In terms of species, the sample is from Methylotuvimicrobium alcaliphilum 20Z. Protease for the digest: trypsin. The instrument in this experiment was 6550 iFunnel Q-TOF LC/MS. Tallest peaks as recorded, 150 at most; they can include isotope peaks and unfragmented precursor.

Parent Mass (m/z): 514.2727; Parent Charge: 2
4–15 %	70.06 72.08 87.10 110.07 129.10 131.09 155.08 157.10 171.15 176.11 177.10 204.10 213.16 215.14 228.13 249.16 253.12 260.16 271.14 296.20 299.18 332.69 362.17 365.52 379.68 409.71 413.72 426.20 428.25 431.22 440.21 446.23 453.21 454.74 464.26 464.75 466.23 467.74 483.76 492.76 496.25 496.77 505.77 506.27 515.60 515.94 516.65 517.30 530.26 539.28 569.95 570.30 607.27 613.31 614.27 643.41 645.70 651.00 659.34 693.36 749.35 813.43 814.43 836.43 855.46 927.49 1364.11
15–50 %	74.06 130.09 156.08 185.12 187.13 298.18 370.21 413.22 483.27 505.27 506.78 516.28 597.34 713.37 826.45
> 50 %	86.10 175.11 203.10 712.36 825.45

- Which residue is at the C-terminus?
  Histidine [H].

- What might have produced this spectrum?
  TTIDNLTIH 98%

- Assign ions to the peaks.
  74.06 -> a(1), 86.10 -> immonium L/I, 87.10 -> immonium L/I 13C, 110.07 -> immonium H, 156.08 -> y(1), 175.11 -> a(2), 203.10 -> b(2), 204.10 -> b(2) 13C, 215.14 -> internal TI, 228.13 -> internal NL, 298.18 -> b(3)-H2O, 370.21 -> y(3), 413.22 -> y(7)++, 413.72 -> y(7)++ 13C, 431.22 -> b(4), 454.74 -> y(8)-H2O++, 505.27 -> p-H2O++, 505.77 -> p-H2O++ 13C, 597.34 -> y(5), 712.36 -> y(6), 713.37 -> y(6) 13C, 825.45 -> y(7), 826.45 -> y(7) 13C, 855.46 -> b(8)-NH3

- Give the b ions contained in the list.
  b2 and b4.

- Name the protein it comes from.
  Large ribosomal subunit protein uL3 (rplC, G4STL8), residues 173 to 181.